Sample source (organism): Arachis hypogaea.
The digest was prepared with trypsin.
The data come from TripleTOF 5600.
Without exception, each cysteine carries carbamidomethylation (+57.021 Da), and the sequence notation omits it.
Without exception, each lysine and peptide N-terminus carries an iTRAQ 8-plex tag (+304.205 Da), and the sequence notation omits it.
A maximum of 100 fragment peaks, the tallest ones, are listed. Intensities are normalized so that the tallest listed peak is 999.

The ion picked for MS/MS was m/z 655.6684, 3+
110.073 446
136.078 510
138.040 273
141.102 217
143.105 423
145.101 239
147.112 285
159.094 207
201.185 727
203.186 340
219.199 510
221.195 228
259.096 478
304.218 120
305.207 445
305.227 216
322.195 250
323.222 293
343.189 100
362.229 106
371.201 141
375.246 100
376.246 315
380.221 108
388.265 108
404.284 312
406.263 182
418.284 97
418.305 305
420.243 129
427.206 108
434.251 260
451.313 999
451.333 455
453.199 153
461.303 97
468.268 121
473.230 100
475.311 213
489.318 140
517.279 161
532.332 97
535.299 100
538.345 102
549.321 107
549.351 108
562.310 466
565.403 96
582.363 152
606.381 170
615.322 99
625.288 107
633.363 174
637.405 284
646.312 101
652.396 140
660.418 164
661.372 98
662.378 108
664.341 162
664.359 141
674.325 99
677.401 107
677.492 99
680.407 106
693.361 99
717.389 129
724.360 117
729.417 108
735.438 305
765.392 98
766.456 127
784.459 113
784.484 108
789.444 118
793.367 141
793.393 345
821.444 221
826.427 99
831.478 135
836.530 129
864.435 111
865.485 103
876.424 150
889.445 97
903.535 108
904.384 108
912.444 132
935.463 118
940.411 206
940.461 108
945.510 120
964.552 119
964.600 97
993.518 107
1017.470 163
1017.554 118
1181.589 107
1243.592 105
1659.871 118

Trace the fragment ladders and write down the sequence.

The uncharged mass of the precursor at m/z 655.6684 (3+) is 1963.983 Da.

Here is the y series, read from the C-terminus and starting from water plus a proton (19.018):
y1 451.313: +432.295 = K(+304.21)
y2 637.405: +186.092 = W
y3 784.459: +147.054 = F
From the last y ion to the whole peptide (MH+): 1180.53 = unidentified residues

Start at 1.007 (a proton) and follow the b series from the N-terminus:
b1 434.251: +433.244 = E with the terminal +304.21
b2 535.299: +101.048 = T
b3 664.341: +129.042 = E
b4 793.393: +129.052 = E
b5 940.411: +147.018 = M(+15.99)

From b 940.411, y 784.459 and the neutral mass: 241.13 = perhaps L/I + Q (order unknown)

Result: ETEEM[Oxidation]{241.13}FWK, incomplete where a mass is shown.

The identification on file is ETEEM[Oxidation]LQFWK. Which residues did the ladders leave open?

241.13 = LQ (calculated 241.143)
Whole peptide: calculated 1964.017 Da, measured 1963.983.

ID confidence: high
Matched peaks: imm(W) = 159.094 | cleaved tag = 305.207 | a(1) = 406.263 | b(1) = 434.251 | y(1) = 451.313 | b(2)-H2O = 517.279 | b(2) = 535.299 | y(2) = 637.405 | b(3) = 664.341 | a(4) = 765.392 | y(3) = 784.459 | b(4) = 793.393 | b(5)-CH4SO = 876.424 | b(5) = 940.411